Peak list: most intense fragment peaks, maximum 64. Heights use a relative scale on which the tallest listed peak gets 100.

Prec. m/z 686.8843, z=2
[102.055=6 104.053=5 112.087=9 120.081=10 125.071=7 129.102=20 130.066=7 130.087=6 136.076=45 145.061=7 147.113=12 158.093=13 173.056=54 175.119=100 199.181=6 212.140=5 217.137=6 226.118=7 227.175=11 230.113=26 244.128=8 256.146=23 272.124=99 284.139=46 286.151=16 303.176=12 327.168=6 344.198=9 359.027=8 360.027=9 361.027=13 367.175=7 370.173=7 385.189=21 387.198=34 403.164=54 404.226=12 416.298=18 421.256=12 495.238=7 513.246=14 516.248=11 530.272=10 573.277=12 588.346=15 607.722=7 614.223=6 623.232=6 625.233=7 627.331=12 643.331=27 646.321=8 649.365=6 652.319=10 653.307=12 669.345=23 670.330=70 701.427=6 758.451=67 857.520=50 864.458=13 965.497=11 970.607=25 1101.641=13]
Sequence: (carb)-EVMLVGIGDKIR
Match confidence: 99%
Theoretical neutral mass: 1371.7544 Da; Precursor mass error: -0.3 ppm; Bonds covered: 9 of 11; Source protein: ATP synthase F(1) complex subunit gamma, mitochondrial (ATP5F1C, P36542); Protein positions: 127-138; Taxon: Homo sapiens; Observed mass: 1371.754 Da; Residues whose order the peaks leave open: G8-D9, K10-I11
Ions assigned:
- 175.119: y1 +R
- 416.298: y3 +KI
- 588.346: y5 +GD
- 701.427: y6 +I
- 758.451: y7 +G
- 857.520: y8 +V
- 970.607: y9 +L
- 1101.641: y10 +M
- 173.056: b1 +(carb)-E
- 272.124: b2 +V
- 403.164: b3 +M
- 516.248: b4 +L
- 158.093: y1-NH3
- 145.061: a1
- 244.128: a2
- 344.198: VML internal
- 102.055: Imm-E
- 104.053: Imm-M
- 112.087: Imm-R-NH3

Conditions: The biological material was derived from Homo sapiens. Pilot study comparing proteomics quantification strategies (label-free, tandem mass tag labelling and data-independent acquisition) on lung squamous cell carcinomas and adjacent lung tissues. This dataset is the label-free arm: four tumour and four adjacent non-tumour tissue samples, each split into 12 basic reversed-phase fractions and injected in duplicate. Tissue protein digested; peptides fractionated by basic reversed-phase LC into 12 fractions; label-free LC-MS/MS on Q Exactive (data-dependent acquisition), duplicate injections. Digestion enzyme: trypsin. The peptide ions were fragmented by HCD.